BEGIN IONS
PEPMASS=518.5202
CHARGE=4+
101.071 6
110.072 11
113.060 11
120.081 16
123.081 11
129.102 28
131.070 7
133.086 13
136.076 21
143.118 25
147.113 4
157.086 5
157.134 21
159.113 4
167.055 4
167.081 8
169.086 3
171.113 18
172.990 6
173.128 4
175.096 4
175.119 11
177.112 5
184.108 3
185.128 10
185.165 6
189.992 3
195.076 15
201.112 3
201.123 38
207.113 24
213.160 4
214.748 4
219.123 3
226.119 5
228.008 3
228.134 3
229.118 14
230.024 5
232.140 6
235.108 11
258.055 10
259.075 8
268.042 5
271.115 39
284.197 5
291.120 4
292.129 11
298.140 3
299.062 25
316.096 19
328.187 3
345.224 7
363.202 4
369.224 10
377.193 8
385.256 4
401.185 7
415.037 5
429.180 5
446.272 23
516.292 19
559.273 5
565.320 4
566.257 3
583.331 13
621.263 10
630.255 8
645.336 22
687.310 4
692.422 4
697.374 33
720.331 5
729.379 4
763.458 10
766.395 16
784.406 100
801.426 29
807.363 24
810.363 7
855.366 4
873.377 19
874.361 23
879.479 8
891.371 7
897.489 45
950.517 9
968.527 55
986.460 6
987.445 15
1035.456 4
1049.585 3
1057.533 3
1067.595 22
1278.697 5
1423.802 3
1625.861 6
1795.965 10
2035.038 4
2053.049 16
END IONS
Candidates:
- QM[Oxidation]GLSDKDIVALSGGHTLGR	0.99
Monoisotopic mass: 2070.0528 Da | Mass error: -0.5 ppm | Share of listed intensity explained: 54% | Cleavages seen: 13 of 19 | Stretches of unproven order: Q1-M2, G3-L4, S5-D6, K7-I9
Identified fragments: 101.071: a1, 110.072: imm H, 143.118: internal GL-CO, 157.134: internal AL-CO, 171.113: internal GL, 173.128: internal LS-CO, 175.119: y1, 185.128: internal AL, 185.165: internal IV-CO, 201.123: internal LS, 213.160: internal IV, 229.118: internal DI, 232.140: y2, 259.075: b2-NH3, 284.197: internal IVA, 316.096: b3-NH3, 328.187: internal DIV, 345.224: y3, 429.180: b4-NH3, 446.272: y4, 565.320: y5-H2O, 583.331: y5, 630.255: b6-H2O, 697.374: y7, 766.395: y8-H2O, 784.406: y8, 873.377: b8-H2O, 874.361: b8-NH3, 879.479: y9-H2O, 897.489: y9, 950.517: y10-H2O, 968.527: y10, 986.460: b9-H2O, 987.445: b9-NH3, 1049.585: y11-H2O, 1067.595: y11, 1423.802: y14, 1625.861: y16, 1795.965: y18

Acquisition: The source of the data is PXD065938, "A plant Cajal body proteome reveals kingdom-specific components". The sample derives from Nicotiana benthamiana. Protease: trypsin. Where isotope peaks gave a fragment's charge, it was converted to its singly charged m/z.